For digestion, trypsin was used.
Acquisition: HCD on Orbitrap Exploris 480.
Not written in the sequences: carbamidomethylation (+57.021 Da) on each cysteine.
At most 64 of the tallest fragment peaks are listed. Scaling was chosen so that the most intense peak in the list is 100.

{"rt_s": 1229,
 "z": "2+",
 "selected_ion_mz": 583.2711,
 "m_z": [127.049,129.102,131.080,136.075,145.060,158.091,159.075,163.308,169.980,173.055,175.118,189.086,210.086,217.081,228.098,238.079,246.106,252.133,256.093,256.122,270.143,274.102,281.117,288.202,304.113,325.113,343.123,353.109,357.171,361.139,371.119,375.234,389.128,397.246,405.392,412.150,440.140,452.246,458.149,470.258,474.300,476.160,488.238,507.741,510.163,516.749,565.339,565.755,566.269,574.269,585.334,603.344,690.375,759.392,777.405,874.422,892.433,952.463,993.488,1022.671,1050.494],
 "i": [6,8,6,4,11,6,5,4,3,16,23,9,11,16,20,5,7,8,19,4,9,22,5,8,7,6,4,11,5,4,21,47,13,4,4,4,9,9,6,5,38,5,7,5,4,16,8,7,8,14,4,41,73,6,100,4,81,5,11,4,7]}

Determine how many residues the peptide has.
The peptide is 11 residues long.

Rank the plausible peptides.
N[+0.9840]GTDSSEVSIR (prob. 99%)

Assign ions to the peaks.
175.118 [y1 +R] | 288.202 [y2 +I] | 375.234 [y3 +S] | 474.300 [y4 +V] | 603.344 [y5 +E] | 690.375 [y6 +S] | 777.405 [y7 +S] | 892.433 [y8 +D] | 993.488 [y9 +T] | 1050.494 [y10 +G] | 173.055 [b2 +N[+0.9840]G] | 274.102 [b3 +T] | 389.128 [b4 +D] | 476.160 [b5 +S] | 158.091 [y1-17] | 585.334 [y5-18] | 759.392 [y7-18] | 874.422 [y8-18] | 488.238 [y9-18(2+)] | 516.749 [y10-18(2+)] | 256.093 [b3-18] | 371.119 [b4-18] | 458.149 [b5-18] | 145.060 [a2] | 246.106 [a3] | 131.080 [int GT-28] | 159.075 [int GT] | 189.086 [int TD-28] | 217.081 [int TD] | 304.113 [int TDS]